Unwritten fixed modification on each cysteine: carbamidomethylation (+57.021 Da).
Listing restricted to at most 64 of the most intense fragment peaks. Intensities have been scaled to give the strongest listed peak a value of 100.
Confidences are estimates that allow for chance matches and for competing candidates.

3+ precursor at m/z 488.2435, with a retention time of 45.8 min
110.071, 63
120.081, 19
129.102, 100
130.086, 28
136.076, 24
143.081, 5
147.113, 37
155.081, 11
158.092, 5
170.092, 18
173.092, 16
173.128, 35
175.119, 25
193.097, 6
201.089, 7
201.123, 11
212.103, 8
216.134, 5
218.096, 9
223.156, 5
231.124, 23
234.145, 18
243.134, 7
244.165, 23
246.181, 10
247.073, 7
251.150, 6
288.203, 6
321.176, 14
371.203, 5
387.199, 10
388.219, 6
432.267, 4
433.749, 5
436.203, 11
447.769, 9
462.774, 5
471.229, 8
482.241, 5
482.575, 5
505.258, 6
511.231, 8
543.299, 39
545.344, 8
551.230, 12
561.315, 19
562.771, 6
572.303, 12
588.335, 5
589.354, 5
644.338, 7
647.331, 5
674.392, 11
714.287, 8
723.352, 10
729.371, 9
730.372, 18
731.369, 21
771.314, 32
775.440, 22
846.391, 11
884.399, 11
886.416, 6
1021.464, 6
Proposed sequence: EAIKHIGYDDSSK
Match confidence: 99%
Mods: none; Molecular formula: C63H99N17O23; Monoisotopic mass: 1461.7100 Da; Bonds covered: 10 of 12; Source protein: S-adenosylmethionine synthase isoform type-2 (Mat2a, Q3THS6); Location: 85-97; Organism: Mus musculus; Observed mass: 1461.709 Da; Order taken from the database: E1-A2, I3-K4
Assignments: 110.071 (H immonium) | 129.102 (y1-H2O) | 130.086 (y1-NH3) | 136.076 (Y immonium) | 147.113 (y1) | 173.092 (a2) | 201.089 (b2) | 216.134 (y2-H2O) | 234.145 (y2) | 321.176 (y3) | 436.203 (y4) | 482.241 (p-H2O(3+)) | 482.575 (p-H2O(3+)+i) | 505.258 (b9-H2O(2+)) | 511.231 (y9(2+)) | 551.230 (y5) | 561.315 (b5-H2O) | 562.771 (b10-H2O(2+)) | 674.392 (b6-H2O) | 714.287 (y6) | 771.314 (y7) | 884.399 (y8) | 1021.464 (y9)

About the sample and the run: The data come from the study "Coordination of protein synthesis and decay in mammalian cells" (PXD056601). Derived from Mus musculus. The digestion used trypsin. Fragmentation by HCD; spectra measured on Orbitrap Exploris 480.